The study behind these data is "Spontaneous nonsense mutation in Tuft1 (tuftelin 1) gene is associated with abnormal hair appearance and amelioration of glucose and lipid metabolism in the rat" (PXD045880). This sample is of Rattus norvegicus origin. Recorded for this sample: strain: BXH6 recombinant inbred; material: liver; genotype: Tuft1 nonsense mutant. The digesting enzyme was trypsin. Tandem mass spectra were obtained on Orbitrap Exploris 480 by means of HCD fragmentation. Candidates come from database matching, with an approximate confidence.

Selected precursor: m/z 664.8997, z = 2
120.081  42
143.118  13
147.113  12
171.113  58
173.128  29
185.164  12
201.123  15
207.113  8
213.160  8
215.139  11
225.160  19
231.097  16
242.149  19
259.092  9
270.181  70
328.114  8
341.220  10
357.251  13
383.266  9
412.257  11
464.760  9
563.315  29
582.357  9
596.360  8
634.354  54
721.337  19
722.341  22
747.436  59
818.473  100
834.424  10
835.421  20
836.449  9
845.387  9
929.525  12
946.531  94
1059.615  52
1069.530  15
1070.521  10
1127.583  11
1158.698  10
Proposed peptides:
1. VAVLQALASTVTR 99%
PTMs: none; Calculated monoisotopic mass: 1327.7823 Da; Explained intensity: 69%; Bond coverage: 7 of 12; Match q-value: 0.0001; Protein: Small ribosomal subunit protein mS39 (Ptcd3, A0A8I6ANU2); Species: Rattus norvegicus; Precursor neutral mass: 1327.785 Da
Assignments: a2 = 143.12, b2 = 171.11, internal-TV-CO = 173.13, internal-VL-CO = 185.16, internal-TV = 201.12, internal-VL = 213.16, internal-LQ = 242.15, b3 = 270.18, internal-VLQ = 341.22, b4 = 383.27, internal-AVLQ = 412.26, y9-H2O 2+ = 464.76, y5 = 563.32, b6 = 582.36, y6 = 634.35, y7 = 747.44, y8 = 818.47, y9 = 946.53, y10 = 1059.62